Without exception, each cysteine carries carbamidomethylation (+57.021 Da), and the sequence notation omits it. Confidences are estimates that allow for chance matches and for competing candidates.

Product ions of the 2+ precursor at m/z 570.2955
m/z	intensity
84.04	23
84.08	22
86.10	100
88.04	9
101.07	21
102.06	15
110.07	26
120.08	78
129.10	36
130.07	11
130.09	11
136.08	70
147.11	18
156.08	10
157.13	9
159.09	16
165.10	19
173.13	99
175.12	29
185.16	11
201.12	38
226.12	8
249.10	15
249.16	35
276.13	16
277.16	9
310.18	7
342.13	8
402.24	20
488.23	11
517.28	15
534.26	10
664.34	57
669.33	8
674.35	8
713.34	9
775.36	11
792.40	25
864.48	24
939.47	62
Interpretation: TVFQFDVQR (prob. 99%)
Modifications: none | Molecular formula: C52H78N14O15 | Calculated monoisotopic mass: 1138.5771 Da | Intensity explained: 49% | Bond coverage: 6 of 8 | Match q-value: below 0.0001 | Source protein: Nardilysin (Nrdc, Q8BHG1) | Residues: 283-291 | Neutral mass: 1138.576 Da | Order taken from the database: T1-V2, V7-Q8
Peaks accounted for: 84.04 -> imm(Q-NH3), 88.04 -> imm(D), 101.07 -> imm(Q), 120.08 -> imm(F), 173.13 -> a2, 175.12 -> y1, 201.12 -> b2, 276.13 -> int(FQ), 402.24 -> y3, 517.28 -> y4, 664.34 -> y5, 775.36 -> y6-NH3, 792.40 -> y6, 939.47 -> y7

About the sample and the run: Source species: Mus musculus. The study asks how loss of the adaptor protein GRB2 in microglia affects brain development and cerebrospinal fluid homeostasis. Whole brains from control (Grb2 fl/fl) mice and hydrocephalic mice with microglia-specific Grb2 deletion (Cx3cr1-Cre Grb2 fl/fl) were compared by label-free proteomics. Sample details: material: whole brain; genotype: wild type (Grb2 fl/fl control). Digestion: trypsin. The instrument was Q Exactive Plus, and the fragmentation method was HCD.